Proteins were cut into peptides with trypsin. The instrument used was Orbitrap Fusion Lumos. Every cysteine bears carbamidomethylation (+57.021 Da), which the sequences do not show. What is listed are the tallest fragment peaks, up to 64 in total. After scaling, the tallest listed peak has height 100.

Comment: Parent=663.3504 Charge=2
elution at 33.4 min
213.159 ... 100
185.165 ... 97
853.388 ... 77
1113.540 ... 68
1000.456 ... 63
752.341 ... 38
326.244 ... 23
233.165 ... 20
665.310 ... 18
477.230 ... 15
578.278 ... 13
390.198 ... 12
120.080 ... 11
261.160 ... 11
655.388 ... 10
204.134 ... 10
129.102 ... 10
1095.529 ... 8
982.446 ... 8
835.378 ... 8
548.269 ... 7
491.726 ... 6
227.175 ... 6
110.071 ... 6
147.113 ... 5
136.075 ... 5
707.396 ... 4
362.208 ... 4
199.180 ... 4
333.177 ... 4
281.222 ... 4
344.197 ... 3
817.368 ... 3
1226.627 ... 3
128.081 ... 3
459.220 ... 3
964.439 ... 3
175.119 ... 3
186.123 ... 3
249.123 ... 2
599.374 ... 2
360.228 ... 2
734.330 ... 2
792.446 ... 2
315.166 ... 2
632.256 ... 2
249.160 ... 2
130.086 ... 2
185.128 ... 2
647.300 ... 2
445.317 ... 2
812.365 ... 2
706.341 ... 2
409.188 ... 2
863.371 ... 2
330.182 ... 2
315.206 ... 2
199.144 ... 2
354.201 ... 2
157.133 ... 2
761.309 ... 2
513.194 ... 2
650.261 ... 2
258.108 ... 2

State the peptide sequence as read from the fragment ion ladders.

Precursor m/z = 663.3504, charge = 2+, neutral mass = 1324.686 Da.

y series, C-terminal end first, starting from the mass of water plus a proton (19.018):
y1 147.113: +128.095 = K
y2 204.134: +57.021 = G
y3 333.177: +129.043 = E
y4 390.198: +57.021 = G
y5 477.230: +87.032 = S
y6 578.278: +101.048 = T
y7 665.310: +87.032 = S
y8 752.341: +87.031 = S
y9 853.388: +101.047 = T
y10 1000.456: +147.068 = F
y11 1113.540: +113.084 = L/I
y12 1226.627: +113.087 = L/I
What remains between the final y ion and the whole peptide (MH+)? 99.07 = V

Here is the b series, read from the N-terminus and starting from a proton (1.007):
b2 213.159: +212.152 = a mass that would fit L/I + V
b3 326.244: +113.085 = L/I

We match the spectrum to VILFTSSTSGEGK, calculated mass 1324.687 Da. Telling L from I takes more than these masses.

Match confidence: secure, 99%
Peak labels: imm F 120.080, y_1-H2O 129.102, y_1-NH3 130.086, y_1 147.113, a_2 185.165, y_2-H2O 186.123, int(IL-CO) 199.180, y_2 204.134, b_2 213.159, int(IL) 227.175, int(LF-CO) 233.165, int(FT) 249.123, int(LF) 261.160, y_3-H2O 315.166, b_3 326.244, y_3 333.177, int(LFT-H2O) 344.197, int(LFT) 362.208, y_4 390.198, y_5-H2O 459.220, y_5 477.230, y_10-H2O^2 491.726, y_11-H2O^2 548.269, y_6 578.278, y_7-H2O 647.300, y_7 665.310, y_8-H2O 734.330, y_8 752.341, y_9-H2O 835.378, y_9 853.388, y_10-H2O 982.446, y_10 1000.456, y_11-H2O 1095.529, y_11 1113.540, y_12 1226.627